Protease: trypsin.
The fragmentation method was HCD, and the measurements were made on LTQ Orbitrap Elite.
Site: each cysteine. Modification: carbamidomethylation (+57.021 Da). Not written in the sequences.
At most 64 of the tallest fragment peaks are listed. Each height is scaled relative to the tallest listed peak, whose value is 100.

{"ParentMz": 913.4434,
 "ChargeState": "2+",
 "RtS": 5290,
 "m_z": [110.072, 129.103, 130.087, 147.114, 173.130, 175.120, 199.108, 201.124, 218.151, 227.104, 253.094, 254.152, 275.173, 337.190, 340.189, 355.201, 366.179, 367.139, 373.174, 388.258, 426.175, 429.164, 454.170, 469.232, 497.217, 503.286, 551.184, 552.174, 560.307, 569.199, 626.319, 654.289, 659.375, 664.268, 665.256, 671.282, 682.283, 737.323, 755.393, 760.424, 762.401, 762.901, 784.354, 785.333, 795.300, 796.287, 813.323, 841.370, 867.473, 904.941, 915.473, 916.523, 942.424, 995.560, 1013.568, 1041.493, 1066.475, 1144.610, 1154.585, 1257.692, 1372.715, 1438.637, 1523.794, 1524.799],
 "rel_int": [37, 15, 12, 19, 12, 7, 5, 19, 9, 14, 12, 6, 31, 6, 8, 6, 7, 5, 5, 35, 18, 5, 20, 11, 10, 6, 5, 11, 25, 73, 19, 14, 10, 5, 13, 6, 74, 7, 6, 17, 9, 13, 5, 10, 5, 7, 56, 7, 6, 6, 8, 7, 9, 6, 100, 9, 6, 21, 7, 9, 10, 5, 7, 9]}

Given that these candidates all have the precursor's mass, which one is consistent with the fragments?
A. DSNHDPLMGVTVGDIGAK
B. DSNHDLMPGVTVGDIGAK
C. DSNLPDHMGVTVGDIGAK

Option B. Matched b and y ions: 16 for A, 20 for B and 12 for C.

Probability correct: 99%
Ions assigned: 110.072 (immonium H), 129.103 (y_1-H2O), 130.087 (y_1-NH3), 147.114 (y_1), 201.124 (y_2-NH3), 218.151 (y_2), 253.094 (int HD), 254.152 (int PGV), 275.173 (y_3), 355.201 (int PGVT), 366.179 (int HDL), 367.139 (int NHD), 373.174 (int TVGD), 388.258 (y_4), 426.175 (a_4), 454.170 (b_4), 497.217 (int HDLM), 503.286 (y_5), 551.184 (b_5-H2O), 552.174 (b_5-NH3), 560.307 (y_6), 569.199 (b_5), 654.289 (a_6), 659.375 (y_7), 664.268 (b_6-H2O), 665.256 (b_6-NH3), 682.283 (b_6), 755.393 (y_15^2+), 760.424 (y_8), 785.333 (a_7), 813.323 (b_7), 904.941 (precursor-NH3^2+), 916.523 (y_10), 995.560 (y_11-H2O), 1013.568 (y_11), 1066.475 (b_10), 1144.610 (y_12), 1257.692 (y_13), 1372.715 (y_14), 1438.637 (b_14)